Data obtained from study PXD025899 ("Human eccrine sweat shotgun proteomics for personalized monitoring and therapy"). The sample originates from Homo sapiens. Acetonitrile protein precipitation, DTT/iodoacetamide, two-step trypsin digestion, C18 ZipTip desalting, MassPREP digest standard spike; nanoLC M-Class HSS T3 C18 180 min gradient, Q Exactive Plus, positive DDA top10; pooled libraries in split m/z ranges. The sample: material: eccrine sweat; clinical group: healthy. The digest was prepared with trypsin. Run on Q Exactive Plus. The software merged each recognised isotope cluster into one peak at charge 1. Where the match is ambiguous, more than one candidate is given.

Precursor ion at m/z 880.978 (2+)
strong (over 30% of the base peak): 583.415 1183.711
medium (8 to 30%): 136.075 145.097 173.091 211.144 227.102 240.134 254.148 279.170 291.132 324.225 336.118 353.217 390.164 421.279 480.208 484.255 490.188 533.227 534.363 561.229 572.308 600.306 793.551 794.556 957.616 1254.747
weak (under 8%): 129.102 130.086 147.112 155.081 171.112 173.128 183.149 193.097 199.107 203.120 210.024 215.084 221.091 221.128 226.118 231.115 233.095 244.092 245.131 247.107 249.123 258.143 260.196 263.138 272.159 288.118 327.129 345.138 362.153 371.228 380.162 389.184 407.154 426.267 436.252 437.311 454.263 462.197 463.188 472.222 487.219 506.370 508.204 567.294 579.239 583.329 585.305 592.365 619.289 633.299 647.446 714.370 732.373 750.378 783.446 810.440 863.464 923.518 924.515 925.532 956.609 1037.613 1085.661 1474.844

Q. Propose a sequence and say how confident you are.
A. TADGYAPEYPLPLIIK (prob. 0.99)

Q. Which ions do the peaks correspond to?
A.
129.10: y1-H2O
130.09: y1-NH3
136.08: imm. Y
145.10: a2
147.11: y1
155.08: b2-H2O
173.09: b2
244.09: internal-ADG
260.20: y2
288.12: b3
324.23: internal-LPL
327.13: b4-H2O
336.12: internal-DGY
345.14: b4
390.16: internal-PEY
407.15: internal-ADGY
421.28: internal-PLPL
437.31: internal-LPLI
480.21: a5
487.22: internal-PEYP
490.19: b5-H2O
508.20: b5
534.36: internal-PLPLI
561.23: b6-H2O
579.24: b6
583.42: y5
647.45: internal-PLPLII
793.55: y7
956.61: y8
1085.66: y9

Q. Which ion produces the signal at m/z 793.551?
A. What appears at m/z 793.551 is y7, namely the last 7 residues (PLPLIIK), charge 1+.